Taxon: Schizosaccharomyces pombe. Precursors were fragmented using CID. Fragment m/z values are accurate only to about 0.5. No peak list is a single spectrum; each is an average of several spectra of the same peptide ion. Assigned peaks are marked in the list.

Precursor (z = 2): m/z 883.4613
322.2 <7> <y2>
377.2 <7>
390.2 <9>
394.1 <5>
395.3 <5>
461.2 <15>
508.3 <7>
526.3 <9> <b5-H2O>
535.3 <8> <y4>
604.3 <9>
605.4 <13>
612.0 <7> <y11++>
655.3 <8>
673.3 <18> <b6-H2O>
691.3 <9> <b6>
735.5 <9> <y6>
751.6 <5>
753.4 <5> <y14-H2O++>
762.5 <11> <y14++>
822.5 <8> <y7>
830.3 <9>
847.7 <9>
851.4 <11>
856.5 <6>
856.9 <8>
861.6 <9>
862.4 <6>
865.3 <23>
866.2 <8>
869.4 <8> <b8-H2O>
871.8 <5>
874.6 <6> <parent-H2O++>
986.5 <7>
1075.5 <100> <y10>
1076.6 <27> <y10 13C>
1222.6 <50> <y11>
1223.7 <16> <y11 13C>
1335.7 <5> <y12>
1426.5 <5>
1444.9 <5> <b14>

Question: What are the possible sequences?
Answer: ELTSIM[Oxidation]PVGSSINVFR
How sure: 99%